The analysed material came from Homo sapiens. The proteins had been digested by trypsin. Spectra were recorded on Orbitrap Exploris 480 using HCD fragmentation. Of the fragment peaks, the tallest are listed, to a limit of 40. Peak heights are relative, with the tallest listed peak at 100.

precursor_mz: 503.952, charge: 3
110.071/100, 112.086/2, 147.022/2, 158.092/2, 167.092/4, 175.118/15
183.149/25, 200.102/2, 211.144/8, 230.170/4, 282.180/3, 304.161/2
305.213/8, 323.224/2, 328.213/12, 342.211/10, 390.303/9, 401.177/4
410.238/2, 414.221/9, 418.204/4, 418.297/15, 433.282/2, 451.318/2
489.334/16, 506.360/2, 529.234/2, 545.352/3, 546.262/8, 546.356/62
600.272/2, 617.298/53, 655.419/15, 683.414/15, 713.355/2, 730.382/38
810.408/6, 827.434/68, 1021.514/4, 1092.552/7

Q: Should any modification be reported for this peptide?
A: Yes, the following: a TMTpro tag on the N-terminus.

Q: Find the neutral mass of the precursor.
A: By the relation M = (m/z − 1.00728) × 3, M is 1508.834 Da.

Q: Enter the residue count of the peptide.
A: Peptide length = 11 residues.

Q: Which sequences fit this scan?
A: (tmtpro)-IAGHPLAQNER 99%

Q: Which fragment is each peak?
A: 110.07 is immonium H | 112.09 is immonium R-NH3 | 158.09 is y1-NH3 | 175.12 is y1 | 183.15 is int(PL-CO) | 200.10 is int(AQ) | 211.14 is int(PL) | 282.18 is int(PLA) | 304.16 is y2 | 305.21 is cleaved tag | 342.21 is b4²⁺ | 390.30 is a1 | 401.18 is y3-NH3 | 410.24 is int(PLAQ) | 414.22 is y7²⁺ | 418.20 is y3 | 418.30 is b1 | 489.33 is b2 | 529.23 is y4-NH3 | 546.26 is y4 | 546.36 is b3 | 600.27 is y5-NH3 | 617.30 is y5 | 655.42 is a4 | 683.41 is b4 | 713.36 is y6-NH3 | 730.38 is y6 | 810.41 is y7-NH3 | 827.43 is y7 | 1021.51 is y9 | 1092.55 is y10

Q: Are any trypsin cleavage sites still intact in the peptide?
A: Zero.

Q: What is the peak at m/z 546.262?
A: The ion observed at m/z 546.262 is y4. It represents the last 4 residues (QNER), charge 1+.